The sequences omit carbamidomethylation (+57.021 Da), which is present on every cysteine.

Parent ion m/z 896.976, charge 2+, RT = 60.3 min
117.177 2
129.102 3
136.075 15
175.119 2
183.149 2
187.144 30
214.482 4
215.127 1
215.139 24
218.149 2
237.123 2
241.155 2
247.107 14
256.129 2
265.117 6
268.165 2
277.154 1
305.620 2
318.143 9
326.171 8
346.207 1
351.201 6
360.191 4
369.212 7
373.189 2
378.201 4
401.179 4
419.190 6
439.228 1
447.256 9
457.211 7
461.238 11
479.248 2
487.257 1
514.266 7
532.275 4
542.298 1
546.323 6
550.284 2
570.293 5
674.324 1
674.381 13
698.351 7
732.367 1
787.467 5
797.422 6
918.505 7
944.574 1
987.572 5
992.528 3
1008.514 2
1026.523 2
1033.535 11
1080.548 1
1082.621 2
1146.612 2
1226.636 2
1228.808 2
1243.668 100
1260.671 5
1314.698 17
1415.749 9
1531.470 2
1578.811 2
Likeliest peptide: TIYTAPLDMIQVTQAK
Confidence in the match: high, 99%
Molecular formula: C80H133N19O25S
Explained intensity: 78%
Backbone bonds with an ion: 13 of 15
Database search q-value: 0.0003
From protein: Nebulin (Neb, A0A571BF58)
Location: 886-901
Precursor neutral mass: 1791.937 Da
Explained peaks: [(218.149, "y2 +AK"), (346.207, "y3 +Q"), (447.256, "y4 +T"), (546.323, "y5 +V"), (674.381, "y6 +Q"), (787.467, "y7 +I"), (918.505, "y8 +M"), (1033.535, "y9 +D"), (1146.612, "y10 +L"), (1243.668, "y11 +P"), (1314.698, "y12 +A"), (1415.749, "y13 +T"), (1578.811, "y14 +Y"), (215.139, "b2 +TI"), (378.201, "b3 +Y"), (479.248, "b4 +T"), (550.284, "b5 +A"), (129.102, "y1-H2O"), (1226.636, "y11-NH3"), (360.191, "b3-H2O"), (461.238, "b4-H2O"), (532.275, "b5-H2O"), (187.144, "a2"), (237.123, "internal YT-CO"), (247.107, "internal YT-H2O"), (265.117, "internal YT"), (277.154, "internal IY"), (326.171, "internal PLD"), (373.189, "internal MIQ"), (457.211, "internal PLDM"), (570.293, "internal PLDMI"), (698.351, "internal PLDMIQ"), (136.075, "imm Y")]

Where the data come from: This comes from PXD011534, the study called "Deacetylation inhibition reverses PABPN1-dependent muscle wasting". Sample from Mus musculus. The sample: genotype: PABPN1 knockdown (shRNA); extract: acetyl-lysine peptide enrichment. The digest was prepared with trypsin. Run on Q Exactive.